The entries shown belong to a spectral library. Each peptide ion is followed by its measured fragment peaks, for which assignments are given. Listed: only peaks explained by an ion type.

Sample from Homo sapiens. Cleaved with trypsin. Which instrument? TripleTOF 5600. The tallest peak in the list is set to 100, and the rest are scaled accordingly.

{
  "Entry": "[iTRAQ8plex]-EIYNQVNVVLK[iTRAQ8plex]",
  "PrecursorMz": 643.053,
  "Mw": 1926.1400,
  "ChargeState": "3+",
  "mass": [451.315, 564.399, 547.333, 136.077, 434.256, 663.470, 952.508, 710.396, 214.120, 305.212, 824.434, 876.578, 529.324, 1165.610, 1051.584],
  "i": [100, 69, 68, 64, 60, 36, 35, 30, 22, 19, 16, 13, 11, 11, 9],
  "label": ["y1+", "y2+", "b2+", "immonium Y", "b1+", "y3+", "b5+", "b3+", "internal VN", "intact tag", "b4+", "y5+", "b2-H2O+", "b7+", "b6+"]
}
Estimated confidence: almost certain, 99%

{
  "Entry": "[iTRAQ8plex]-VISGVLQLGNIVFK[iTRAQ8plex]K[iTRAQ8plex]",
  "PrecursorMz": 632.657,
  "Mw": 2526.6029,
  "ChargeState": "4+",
  "mass": [760.495, 661.423, 404.280, 451.320, 873.572, 565.375, 242.151, 517.365, 1413.903, 643.411, 515.841, 1001.611, 376.287, 172.074, 763.992],
  "i": [100, 72, 65, 32, 32, 29, 23, 21, 20, 17, 14, 14, 14, 12, 12],
  "label": ["b5+", "b4+", "b1+", "y1+", "b6+", "y4++", "internal LQ", "b2+", "y7+", "b4-H2O+", "y3++", "b7+", "a1+", "internal GN", "y8++"]
}
Estimated confidence: almost certain, 99%

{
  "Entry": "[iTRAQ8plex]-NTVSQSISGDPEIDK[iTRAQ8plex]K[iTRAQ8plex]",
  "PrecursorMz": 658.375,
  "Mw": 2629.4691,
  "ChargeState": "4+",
  "mass": [520.302, 619.373, 1337.828, 921.498, 451.317, 903.488, 419.253, 502.285, 305.213, 706.402, 688.390, 798.964, 492.306, 601.352],
  "i": [100, 69, 65, 54, 54, 53, 53, 53, 34, 29, 20, 18, 16, 15],
  "label": ["b2+", "b3+", "y6+", "b6+", "y1+", "b6-H2O+", "b1+", "b2-H2O+", "intact tag", "b4+", "b4-H2O+", "y9++", "a2+", "b3-H2O+"]
}
Estimated confidence: almost certain, 99%